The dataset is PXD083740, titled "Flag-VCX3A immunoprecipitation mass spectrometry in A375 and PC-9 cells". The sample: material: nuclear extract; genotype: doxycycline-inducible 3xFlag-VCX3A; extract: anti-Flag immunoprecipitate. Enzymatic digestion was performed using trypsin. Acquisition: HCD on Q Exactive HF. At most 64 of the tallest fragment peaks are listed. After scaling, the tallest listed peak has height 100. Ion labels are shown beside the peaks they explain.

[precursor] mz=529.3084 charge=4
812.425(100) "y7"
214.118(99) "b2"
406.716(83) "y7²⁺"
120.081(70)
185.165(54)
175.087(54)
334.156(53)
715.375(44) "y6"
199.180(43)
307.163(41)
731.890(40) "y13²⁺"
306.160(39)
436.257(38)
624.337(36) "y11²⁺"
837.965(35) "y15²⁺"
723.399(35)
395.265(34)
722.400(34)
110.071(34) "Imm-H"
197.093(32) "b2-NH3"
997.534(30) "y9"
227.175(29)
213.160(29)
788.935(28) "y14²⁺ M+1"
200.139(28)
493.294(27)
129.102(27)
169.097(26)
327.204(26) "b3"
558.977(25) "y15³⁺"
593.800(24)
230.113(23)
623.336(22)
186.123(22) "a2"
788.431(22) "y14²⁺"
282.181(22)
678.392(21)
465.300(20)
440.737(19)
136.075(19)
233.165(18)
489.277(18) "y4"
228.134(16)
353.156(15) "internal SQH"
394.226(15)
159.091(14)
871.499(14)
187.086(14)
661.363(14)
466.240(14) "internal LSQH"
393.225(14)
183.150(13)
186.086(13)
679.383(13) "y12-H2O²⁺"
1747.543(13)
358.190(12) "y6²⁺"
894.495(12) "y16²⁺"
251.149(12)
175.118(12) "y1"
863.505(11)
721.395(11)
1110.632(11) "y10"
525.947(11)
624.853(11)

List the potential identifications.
{"VNLIVLSQHLGKPPEVTNR": "99%"}

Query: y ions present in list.
y1, y4, y6, y7, y9, y10, y11, y13, y14, y15 and y16.

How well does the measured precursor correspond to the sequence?
Calculated m/z 529.3075 implies an error of +1.8 ppm.

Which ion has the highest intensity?
You are looking at y7 at m/z 812.425, which corresponds to the last 7 residues (PPEVTNR), charge 1+.